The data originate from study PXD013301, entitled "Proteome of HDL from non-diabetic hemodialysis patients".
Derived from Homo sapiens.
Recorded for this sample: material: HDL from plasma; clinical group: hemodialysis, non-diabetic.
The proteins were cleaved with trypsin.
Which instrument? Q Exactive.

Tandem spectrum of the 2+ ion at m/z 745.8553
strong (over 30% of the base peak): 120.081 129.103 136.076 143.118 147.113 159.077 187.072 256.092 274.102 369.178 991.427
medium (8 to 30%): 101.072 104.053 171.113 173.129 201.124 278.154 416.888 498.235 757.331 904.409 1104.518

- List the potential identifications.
  DASLLSFMQGYMK [0.99]

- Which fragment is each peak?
  y1: 147.113
y2: 278.154
y4: 498.235
y6: 757.331
y7: 904.409
y8: 991.427
y9: 1104.518
b2: 187.072
b3: 274.102
y1-H2O: 129.103
b3-H2O: 256.092
b4-H2O: 369.178
a2: 159.077
int SL-CO: 173.129
int SL: 201.124
imm. Q: 101.072
imm. M: 104.053
imm. F: 120.081
imm. Y: 136.076

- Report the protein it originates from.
  Apolipoprotein C-III (APOC3, P02656), residues 25 to 37.